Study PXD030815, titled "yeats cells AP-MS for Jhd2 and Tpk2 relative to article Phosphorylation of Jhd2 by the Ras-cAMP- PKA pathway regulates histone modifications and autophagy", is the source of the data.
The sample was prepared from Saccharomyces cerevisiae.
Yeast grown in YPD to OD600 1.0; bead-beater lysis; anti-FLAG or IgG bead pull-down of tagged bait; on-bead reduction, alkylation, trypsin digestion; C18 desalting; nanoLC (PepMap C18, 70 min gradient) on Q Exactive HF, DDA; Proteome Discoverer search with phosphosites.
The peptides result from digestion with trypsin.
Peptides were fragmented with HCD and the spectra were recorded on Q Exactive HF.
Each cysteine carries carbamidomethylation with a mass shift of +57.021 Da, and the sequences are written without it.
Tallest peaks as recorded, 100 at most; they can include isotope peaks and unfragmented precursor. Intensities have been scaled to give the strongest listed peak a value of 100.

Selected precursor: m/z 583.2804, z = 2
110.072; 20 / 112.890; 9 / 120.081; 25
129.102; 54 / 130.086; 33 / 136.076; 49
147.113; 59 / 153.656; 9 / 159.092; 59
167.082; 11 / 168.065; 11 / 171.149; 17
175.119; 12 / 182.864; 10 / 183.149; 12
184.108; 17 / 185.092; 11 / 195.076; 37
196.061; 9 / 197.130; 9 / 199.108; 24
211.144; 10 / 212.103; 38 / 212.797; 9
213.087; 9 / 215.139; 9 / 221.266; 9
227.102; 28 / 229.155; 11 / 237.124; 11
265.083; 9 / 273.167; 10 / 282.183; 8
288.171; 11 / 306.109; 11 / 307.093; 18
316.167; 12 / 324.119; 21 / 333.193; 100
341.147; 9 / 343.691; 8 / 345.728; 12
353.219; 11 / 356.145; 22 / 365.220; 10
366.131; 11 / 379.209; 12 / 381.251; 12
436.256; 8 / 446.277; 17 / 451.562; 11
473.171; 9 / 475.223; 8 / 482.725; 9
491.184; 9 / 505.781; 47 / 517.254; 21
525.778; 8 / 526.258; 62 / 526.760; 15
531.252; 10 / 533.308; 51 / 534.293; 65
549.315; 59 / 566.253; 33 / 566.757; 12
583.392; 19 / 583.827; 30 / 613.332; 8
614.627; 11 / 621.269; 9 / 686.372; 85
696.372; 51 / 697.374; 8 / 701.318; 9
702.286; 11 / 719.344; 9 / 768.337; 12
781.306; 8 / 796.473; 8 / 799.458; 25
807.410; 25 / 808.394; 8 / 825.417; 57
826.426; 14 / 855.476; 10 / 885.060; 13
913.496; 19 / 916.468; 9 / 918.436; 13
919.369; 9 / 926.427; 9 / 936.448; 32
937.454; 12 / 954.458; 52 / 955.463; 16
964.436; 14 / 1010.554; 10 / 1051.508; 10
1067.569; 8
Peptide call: NPEEYSIWK
Chance of being right: 50%
Could also be: NPEEYSLWK - 50%
Mass alone cannot separate the I and L versions.
Measured neutral mass: 1164.546 Da
Ion assignments for the first candidate:
147.11 y(1)
333.19 y(2)
446.28 y(3)
533.31 y(4)
696.37 y(5)
825.42 y(6)
954.46 y(7)
1051.51 y(8)
526.26 y(8)^2+
212.10 b(2)
341.15 b(3)
129.10 y(1)-H2O
130.09 y(1)-NH3
316.17 y(2)-NH3
807.41 y(6)-H2O
808.39 y(6)-NH3
936.45 y(7)-H2O
517.25 y(8)-H2O^2+
195.08 b(2)-NH3
324.12 b(3)-NH3
184.11 a(2)
199.11 internal PE-CO
227.10 internal PE
356.15 internal PEE
136.08 imm Y
159.09 imm W
526.76 y(8)^2+ iso1
697.37 y(5) iso1
826.43 y(6) iso1
937.45 y(7)-H2O iso1
955.46 y(7) iso1